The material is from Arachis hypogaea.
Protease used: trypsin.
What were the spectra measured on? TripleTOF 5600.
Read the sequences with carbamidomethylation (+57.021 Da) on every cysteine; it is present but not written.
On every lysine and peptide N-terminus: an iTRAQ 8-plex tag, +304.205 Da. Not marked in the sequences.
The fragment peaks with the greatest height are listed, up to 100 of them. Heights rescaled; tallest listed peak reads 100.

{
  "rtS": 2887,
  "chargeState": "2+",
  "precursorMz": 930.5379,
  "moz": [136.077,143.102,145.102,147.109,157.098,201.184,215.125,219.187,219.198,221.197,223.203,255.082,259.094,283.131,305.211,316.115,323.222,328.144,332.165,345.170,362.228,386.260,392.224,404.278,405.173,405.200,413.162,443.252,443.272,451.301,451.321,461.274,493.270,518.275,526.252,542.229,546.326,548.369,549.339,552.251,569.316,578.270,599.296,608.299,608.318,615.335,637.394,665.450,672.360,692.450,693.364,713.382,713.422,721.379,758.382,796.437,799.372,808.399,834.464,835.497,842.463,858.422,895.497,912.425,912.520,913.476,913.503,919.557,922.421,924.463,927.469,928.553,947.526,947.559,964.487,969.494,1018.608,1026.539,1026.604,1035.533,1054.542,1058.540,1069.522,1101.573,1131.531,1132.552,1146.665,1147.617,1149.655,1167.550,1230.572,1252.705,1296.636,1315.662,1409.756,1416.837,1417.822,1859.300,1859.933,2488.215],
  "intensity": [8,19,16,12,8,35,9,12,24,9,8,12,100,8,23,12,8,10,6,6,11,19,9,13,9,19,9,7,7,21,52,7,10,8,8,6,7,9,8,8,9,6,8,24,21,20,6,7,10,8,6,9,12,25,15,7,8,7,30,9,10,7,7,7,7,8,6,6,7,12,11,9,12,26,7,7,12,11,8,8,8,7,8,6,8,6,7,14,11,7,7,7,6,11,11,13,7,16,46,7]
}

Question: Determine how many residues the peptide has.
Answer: Peptide length = 11 residues.

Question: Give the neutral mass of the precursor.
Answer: By the relation M = (m/z − 1.00728) × 2, M is 1859.061 Da.

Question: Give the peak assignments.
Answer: 362.228 b1; 451.321 y1; 493.270 b2; 608.299 b3; 713.422 y3; 721.379 b4; 834.464 b5; 842.463 y4; 895.497 y5-H2O; 913.503 y5; 947.559 b6; 1018.608 b7; 1147.617 b8; 1409.756 b10

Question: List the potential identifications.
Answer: GMDLLLAEFDK (confidence 0.99)